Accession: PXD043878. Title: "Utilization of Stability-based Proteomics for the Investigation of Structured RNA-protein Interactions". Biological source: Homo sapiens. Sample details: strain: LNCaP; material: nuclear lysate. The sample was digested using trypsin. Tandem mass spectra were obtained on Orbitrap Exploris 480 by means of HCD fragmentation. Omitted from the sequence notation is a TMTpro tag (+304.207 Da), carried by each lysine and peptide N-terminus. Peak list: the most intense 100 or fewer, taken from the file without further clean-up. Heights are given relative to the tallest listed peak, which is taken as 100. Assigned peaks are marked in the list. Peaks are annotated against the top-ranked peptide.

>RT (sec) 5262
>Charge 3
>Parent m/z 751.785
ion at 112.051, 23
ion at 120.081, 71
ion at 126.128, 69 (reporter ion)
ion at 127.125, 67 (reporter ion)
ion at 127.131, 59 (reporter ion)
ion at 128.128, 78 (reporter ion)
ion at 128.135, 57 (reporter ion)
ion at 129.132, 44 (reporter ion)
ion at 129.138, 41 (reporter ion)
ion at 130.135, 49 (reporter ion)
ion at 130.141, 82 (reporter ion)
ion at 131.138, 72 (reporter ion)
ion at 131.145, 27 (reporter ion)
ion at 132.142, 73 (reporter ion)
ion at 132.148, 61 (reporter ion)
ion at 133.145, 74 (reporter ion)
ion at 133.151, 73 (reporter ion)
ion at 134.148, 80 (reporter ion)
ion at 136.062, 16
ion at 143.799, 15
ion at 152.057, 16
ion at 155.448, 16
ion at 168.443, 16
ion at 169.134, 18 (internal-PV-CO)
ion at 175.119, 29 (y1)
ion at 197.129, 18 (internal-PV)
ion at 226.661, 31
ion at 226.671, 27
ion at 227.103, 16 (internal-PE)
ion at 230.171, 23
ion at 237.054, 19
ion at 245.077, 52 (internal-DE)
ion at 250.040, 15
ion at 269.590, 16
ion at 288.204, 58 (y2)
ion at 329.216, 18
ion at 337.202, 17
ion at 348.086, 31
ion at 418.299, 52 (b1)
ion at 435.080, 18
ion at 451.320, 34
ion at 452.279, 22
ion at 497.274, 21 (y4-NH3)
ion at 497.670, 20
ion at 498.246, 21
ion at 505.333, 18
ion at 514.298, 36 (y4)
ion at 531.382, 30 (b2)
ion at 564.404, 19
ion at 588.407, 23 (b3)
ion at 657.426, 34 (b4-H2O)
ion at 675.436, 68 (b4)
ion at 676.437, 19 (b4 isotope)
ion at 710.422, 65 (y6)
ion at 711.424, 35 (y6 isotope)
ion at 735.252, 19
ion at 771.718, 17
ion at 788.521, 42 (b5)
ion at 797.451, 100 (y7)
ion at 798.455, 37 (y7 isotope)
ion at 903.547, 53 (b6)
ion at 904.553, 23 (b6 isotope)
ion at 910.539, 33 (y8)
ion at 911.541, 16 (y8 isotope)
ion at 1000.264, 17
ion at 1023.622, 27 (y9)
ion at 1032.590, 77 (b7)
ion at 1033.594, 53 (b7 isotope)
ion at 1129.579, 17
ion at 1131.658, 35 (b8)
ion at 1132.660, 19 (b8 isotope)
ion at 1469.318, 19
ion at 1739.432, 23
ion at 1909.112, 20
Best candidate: LLGSLDEVVLLSPVPELR [confident]
Mods: only the fixed ones
Elemental formula: C97[13C]7H178N22[15N]2O30
Calculated mass: 2252.3316 Da
Share of listed intensity explained: 76%
Bond coverage: 15 of 17
Protein match: Anaphase-promoting complex subunit 1 (ANAPC1, Q9H1A4)
Protein positions: 544-561
Taxon: Homo sapiens
Neutral mass: 2252.333 Da